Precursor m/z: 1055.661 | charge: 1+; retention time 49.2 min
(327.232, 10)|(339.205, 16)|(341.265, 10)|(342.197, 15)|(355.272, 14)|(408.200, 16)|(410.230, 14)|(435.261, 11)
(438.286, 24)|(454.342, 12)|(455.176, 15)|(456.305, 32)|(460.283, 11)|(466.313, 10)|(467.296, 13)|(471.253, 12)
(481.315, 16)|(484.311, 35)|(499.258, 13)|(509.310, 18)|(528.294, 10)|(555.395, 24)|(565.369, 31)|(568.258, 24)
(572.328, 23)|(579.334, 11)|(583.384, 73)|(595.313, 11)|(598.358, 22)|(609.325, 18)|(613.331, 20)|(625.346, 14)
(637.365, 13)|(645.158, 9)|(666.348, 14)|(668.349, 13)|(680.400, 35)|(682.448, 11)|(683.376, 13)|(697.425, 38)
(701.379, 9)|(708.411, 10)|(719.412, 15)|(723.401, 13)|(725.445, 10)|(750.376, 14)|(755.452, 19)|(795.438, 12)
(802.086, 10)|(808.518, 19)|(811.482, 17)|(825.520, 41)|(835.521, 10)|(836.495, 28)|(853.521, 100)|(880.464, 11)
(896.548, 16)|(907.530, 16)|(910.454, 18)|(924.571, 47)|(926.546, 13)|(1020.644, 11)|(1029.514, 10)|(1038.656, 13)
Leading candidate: KLLEVNGVAL
Assignment confidence: very high, 99%
Other possibilities: none close
Modified residues: none; Elemental formula: C48H86N12O14; Monoisotopic mass: 1054.6386 Da; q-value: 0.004; Source protein: Protein scribble homolog (SCRIB, Q14160); Measured neutral mass: 1054.654 Da; Residues the ladder does not order: K1-L3, G7-V8
Ion assignments: y6 (572.328); y7 (701.379); b3 (355.272); b4 (484.311); b5 (583.384); b6 (697.425); b8 (853.521); b9 (924.571); y7-H2O (683.376); b5-H2O (565.369); b6-NH3 (680.400); b8-H2O (835.521); b8-NH3 (836.495); b9-NH3 (907.530); a5 (555.395); a8 (825.520); a9 (896.548); precursor-NH3 (1038.656)

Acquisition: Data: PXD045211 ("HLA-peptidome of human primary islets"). The sample comes from Homo sapiens. Experimental condition: material: pancreatic islets; clinical group: non-diabetic donor; treatment: none (untreated); extract: HLA class I-bound peptides (W6/32 immunoprecipitation). Undigested sample; no protease applied. MS/MS acquired on timsTOF SCP.